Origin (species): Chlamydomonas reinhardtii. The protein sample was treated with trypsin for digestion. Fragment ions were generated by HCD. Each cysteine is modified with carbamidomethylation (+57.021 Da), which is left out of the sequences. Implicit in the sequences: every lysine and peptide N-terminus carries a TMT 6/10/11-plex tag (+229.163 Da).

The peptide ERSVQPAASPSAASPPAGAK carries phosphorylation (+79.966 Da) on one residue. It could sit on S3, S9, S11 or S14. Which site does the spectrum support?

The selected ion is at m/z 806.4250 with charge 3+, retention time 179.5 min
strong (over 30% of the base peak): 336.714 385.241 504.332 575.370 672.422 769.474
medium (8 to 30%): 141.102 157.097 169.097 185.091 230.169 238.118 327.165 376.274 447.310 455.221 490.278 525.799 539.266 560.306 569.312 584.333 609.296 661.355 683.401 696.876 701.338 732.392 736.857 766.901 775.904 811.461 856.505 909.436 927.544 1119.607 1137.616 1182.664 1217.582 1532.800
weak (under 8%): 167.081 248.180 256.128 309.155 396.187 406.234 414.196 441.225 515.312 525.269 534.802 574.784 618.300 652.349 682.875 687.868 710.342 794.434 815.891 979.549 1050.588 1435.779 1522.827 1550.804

It sits on S3: ERS(ph)VQPAASPSAASPPAGAK. Ion(s) b5++ at 455.221, b7++ at 539.266 and b5+ at 909.436: match for S3, no match for S9. b5++ at 455.221, b7++ at 539.266 and b5+ at 909.436 can be matched with the modification on S3, but not with it on S11. With the modification on S3 there is a fit to b5++ at 455.221, y7+ at 856.505 and b5+ at 909.436; with it on S14 there is not.

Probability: 99%
Matched peaks:
int. PA-CO	141.102
int. SP-CO	157.097
int. SP-H2O	167.081
int. PA	169.097
int. SP	185.091
intact tag	230.169
int. ASP-H2O	238.118
int. ASP	256.128
int. PAAS	327.165
y5++	336.714
y1+	376.274
y6++	385.241
b5-H3PO4++	406.234
int. PSAAS	414.196
y2+	447.310
b5++	455.221
b7-H3PO4++	490.278
y3+	504.332
b2+	515.312
b8-H3PO4++	525.799
b7++	539.266
b9-H3PO4++	569.312
b8++	574.784
y4+	575.370
b3-H3PO4+	584.333
b9-H2O++	609.296
b9++	618.300
b11-H3PO4++	661.355
y5+	672.422
b4-H3PO4+	683.401
b12-H3PO4++	696.876
b11-H2O++	701.338
b11++	710.342
b13-H3PO4++	732.392
b12-H2O++	736.857
y6+	769.474
b14-H3PO4++	775.904
b5-H3PO4+	811.461
b14-H2O++	815.891
y7+	856.505
b5+	909.436
y8+	927.544
b7-H3PO4+	979.549
b8-H3PO4+	1050.588
b9-H3PO4+	1137.616
y11+	1182.664
b9-H2O+	1217.582
b14-H3PO4+	1550.804